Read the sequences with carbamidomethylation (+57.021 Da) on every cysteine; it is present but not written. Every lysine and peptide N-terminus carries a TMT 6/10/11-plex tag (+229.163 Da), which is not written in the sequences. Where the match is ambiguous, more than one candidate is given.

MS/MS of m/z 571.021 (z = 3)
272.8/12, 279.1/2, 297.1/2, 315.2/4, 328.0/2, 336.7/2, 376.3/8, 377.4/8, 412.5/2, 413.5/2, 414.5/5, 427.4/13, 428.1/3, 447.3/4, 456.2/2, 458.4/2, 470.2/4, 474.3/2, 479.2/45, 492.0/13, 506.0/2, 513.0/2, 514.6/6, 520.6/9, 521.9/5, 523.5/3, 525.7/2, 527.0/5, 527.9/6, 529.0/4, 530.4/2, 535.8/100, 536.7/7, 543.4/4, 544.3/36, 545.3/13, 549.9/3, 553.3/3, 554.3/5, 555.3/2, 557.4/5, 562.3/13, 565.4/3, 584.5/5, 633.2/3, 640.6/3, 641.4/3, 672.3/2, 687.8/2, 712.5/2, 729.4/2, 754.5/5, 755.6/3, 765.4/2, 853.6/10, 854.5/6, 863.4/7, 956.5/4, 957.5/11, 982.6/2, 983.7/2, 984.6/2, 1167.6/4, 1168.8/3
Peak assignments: 376.3 [y1] | 447.3 [y2] | 544.3 [y3] | 272.8 [y3^2] | 672.3 [y4] | 729.4 [y5] | 957.5 [y7] | 479.2 [y7^2] | 535.8 [y9^2] | 754.5 [b6] | 853.6 [b7] | 427.4 [b7^2] | 982.6 [b8] | 492.0 [b8^2] | 520.6 [b9^2] | 315.2 [a1] | 545.3 [y3 M+1] | 854.5 [b7 M+1]
Putative IDs:
1) LAILGGVEGQPAK (99%)
Explained intensity: 65%; Taxon: Homo sapiens; Precursor neutral mass: 1710.041 Da; Order not shown by the fragments: L1-L4

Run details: The sample originates from Homo sapiens. The sample: fraction: 2. The protein sample was treated with trypsin for digestion. Acquired on Orbitrap Fusion Lumos with CID. Fragment tolerance: 0.5 m/z.